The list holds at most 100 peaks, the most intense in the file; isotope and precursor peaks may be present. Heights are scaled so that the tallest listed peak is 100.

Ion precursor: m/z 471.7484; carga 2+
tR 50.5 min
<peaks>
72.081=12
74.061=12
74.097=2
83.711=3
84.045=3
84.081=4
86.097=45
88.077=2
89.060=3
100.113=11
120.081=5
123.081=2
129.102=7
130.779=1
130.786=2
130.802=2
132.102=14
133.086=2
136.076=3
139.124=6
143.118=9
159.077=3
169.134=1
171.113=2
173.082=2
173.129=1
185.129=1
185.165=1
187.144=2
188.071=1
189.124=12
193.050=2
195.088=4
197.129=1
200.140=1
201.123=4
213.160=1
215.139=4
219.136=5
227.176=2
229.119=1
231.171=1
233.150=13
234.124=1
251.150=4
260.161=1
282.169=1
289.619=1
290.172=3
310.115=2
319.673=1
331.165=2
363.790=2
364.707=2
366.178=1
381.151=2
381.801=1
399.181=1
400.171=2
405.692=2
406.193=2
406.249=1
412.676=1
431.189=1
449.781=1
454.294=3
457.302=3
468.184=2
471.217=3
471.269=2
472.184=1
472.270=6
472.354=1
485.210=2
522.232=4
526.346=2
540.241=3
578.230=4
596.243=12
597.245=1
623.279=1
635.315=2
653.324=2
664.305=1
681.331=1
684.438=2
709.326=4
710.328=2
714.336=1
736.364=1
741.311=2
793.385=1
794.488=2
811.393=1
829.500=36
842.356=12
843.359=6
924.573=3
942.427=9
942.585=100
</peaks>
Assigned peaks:
ion	m/z
y(1)	132.102
y(2)	189.124
y(3)	290.172
b(2)	251.150
b(3)	366.178
b(5)	540.241
b(6)	653.324
b(8)	811.393
y(2)-H2O	171.113
b(5)-H2O	522.232
b(6)-H2O	635.315
b(7)-H2O	736.364
b(8)-H2O	793.385
imm. T	74.061
imm. L/I	86.097
Leading candidate: LHDSSITGI (confidence 0.99)
Mods: none; Elemental formula: C40H67N11O15; Calculated mass: 941.4818 Da; Mass error: +0.5 ppm; Bonds covered: 6 of 8; Protein match: Interleukin-33 (IL33, O95760); Order not shown by the fragments: L1-H2

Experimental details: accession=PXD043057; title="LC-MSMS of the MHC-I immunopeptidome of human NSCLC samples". The sample comes from Homo sapiens. Recorded for this sample: material: lung tumor tissue; clinical group: non-small cell lung carcinoma; extract: MHC class I immunoprecipitation (W6/32), eluted peptides. The peptides were measured without protease digestion. Which instrument? orbitrap.